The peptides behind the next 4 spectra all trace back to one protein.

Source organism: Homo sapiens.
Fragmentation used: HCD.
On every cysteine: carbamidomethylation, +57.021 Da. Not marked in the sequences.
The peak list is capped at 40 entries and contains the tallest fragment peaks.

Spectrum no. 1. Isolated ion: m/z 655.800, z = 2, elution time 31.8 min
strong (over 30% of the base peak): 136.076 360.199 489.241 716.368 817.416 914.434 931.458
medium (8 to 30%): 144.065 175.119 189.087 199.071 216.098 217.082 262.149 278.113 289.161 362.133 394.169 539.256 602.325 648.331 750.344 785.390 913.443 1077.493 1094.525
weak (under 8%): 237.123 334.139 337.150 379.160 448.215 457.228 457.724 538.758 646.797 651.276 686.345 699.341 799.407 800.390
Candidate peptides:
1. DTYNTNIEANR | 99%
Explained peaks:
175.12 → y(1)
289.16 → y(2)
360.20 → y(3)
489.24 → y(4)
602.33 → y(5)
716.37 → y(6)
817.42 → y(7)
931.46 → y(8)
1094.53 → y(9)
217.08 → b(2)
699.34 → y(6)-NH3
799.41 → y(7)-H2O
800.39 → y(7)-NH3
913.44 → y(8)-H2O
914.43 → y(8)-NH3
457.23 → y(8)-H2O++
457.72 → y(8)-NH3++
1077.49 → y(9)-NH3
538.76 → y(9)-H2O++
539.26 → y(9)-NH3++
199.07 → b(2)-H2O
362.13 → b(3)-H2O
189.09 → a(2)
646.80 → precursor-H2O++
216.10 → int NT
278.11 → int YN
379.16 → int TYN
136.08 → imm(Y)

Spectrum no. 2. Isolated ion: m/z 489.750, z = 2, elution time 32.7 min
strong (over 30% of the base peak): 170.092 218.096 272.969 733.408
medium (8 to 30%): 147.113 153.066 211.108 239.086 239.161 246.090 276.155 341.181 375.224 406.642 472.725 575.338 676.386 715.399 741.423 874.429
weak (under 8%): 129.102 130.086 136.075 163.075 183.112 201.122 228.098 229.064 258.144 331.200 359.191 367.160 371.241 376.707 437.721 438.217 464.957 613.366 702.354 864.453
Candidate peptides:
1. NMGTSIVEK | 99%
Explained peaks:
147.11 → y(1)
276.16 → y(2)
375.22 → y(3)
575.34 → y(5)
676.39 → y(6)
733.41 → y(7)
864.45 → y(8)
246.09 → b(2)
129.10 → y(1)-H2O
130.09 → y(1)-NH3
258.14 → y(2)-H2O
715.40 → y(7)-H2O
229.06 → b(2)-NH3
218.10 → a(2)
183.11 → int SI-H2O
201.12 → int SI
359.19 → int GTSI

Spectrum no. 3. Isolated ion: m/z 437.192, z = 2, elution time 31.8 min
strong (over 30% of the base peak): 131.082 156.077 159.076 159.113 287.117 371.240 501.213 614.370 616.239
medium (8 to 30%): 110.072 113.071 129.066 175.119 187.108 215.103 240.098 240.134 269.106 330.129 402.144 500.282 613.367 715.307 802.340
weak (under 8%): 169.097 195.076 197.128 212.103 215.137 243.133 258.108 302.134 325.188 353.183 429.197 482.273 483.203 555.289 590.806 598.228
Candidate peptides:
1. ASVDVDMH | 99%
Explained peaks:
156.08 → y(1)
287.12 → y(2)
402.14 → y(3)
501.21 → y(4)
616.24 → y(5)
715.31 → y(6)
802.34 → y(7)
159.08 → b(2)
269.11 → y(2)-H2O
483.20 → y(4)-H2O
598.23 → y(5)-H2O
240.13 → b(3)-H2O
131.08 → a(2)
159.11 → int SV-CO
169.10 → int SV-H2O
187.11 → int SV
215.10 → int VD
302.13 → int SVD
330.13 → int DVD
429.20 → int VDVD
110.07 → imm(H)

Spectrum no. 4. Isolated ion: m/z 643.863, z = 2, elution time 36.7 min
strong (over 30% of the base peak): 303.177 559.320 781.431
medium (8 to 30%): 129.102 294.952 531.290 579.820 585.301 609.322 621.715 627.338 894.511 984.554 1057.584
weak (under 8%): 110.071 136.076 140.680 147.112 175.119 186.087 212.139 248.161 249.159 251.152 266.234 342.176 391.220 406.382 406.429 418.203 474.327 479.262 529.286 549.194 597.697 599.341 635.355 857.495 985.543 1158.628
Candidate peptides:
1. KTYIHIIDQR | 99%
Explained peaks:
175.12 → y(1)
303.18 → y(2)
418.20 → y(3)
531.29 → y(4)
781.43 → y(6)
391.22 → y(6)++
894.51 → y(7)
1057.58 → y(8)
529.29 → y(8)++
1158.63 → y(9)
579.82 → y(9)++
984.55 → b(8)
627.34 → y(5)-NH3
212.14 → b(2)-H2O
635.36 → precursor-NH3++
251.15 → int IH
479.26 → int HIID
110.07 → imm(H)
136.08 → imm(Y)

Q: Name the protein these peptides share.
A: Beta,beta-carotene 15,15'-dioxygenase (BCO1, Q9HAY6).

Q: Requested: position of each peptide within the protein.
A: DTYNTNIEANR (77-87), NMGTSIVEK (183-191), KTYIHIIDQR (281-290), ASVDVDMH (503-510).

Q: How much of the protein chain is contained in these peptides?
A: 38 of its 547 residues (7%).